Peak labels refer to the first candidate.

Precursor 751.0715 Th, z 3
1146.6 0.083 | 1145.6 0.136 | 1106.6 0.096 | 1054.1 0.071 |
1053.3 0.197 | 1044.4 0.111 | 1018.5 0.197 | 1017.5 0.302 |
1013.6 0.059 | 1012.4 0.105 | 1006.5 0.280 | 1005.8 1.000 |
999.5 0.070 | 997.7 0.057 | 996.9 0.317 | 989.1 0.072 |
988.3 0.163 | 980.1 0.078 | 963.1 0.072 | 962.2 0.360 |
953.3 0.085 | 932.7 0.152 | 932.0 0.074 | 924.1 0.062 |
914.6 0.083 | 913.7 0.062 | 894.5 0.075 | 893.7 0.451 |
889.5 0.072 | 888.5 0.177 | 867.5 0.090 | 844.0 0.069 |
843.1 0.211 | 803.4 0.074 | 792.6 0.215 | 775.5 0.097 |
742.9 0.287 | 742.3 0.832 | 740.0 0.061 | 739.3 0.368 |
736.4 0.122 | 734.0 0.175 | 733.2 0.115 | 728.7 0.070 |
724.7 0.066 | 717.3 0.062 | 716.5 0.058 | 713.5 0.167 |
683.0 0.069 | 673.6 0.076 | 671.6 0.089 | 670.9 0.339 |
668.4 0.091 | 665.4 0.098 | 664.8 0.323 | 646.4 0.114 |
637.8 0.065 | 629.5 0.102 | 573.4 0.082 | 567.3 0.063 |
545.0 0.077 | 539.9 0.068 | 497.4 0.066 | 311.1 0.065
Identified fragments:
mz,ion
646.4,y5
775.5,y6 +E
888.5,y7 +I
1017.5,y8 +E
1145.6,y9 +K
573.4,y9 2+
792.6,y13 2+
843.1,y14 2+ +T
893.7,y15 2+ +T
962.2,y16 2+ +H
1005.8,y17 2+ +S
670.9,y17 3+
713.5,y18 3+ +K
567.3,b5
668.4,b6 +T
497.4,b9 2+ +PNN
1106.6,b10 +L
739.3,b13 2+ +KEI
803.4,b14 2+ +E
867.5,b15 2+ +Q
932.0,b16 2+ +E
1053.3,b18 2+ +IE
999.5,y8-H2O
889.5,y7 iso1
1018.5,y8 iso1
1146.6,y9 iso1
Matches:
#1 LKSHTTPNNLKEIEQEIEK: confident
Formula: C97H163N27O34
Monoisotopic mass: 2250.1856 Da
Error: +3.1 ppm
Intensity explained: 52%
Bonds covered: 15 of 18
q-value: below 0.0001
Protein match: ATP-dependent Clp protease ATP-binding subunit ClpC (clpC, Q99W78)
Position in protein: 404-422
Taxon: Staphylococcus aureus
Order taken from the database: P7-N9, I17-E18

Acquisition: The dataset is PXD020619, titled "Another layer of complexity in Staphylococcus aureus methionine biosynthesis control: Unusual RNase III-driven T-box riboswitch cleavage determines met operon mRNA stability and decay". Derived from Staphylococcus aureus subsp. aureus str. Newman. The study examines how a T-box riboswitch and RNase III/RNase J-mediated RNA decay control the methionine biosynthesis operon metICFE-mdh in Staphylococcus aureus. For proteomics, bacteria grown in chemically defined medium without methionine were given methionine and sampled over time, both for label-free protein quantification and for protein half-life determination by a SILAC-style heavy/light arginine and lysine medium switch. Recorded for this sample: strain: Newman; material: cells; medium: chemically defined medium without methionine; treatment: methionine addition after methionine deprivation; dose: 10 mM methionine; time: 240 min after methionine addition; method: Orbitrap Elite, label-free. enzyme=trypsin. Fragmentation method: CID. Fragment m/z values are accurate only to about 0.5.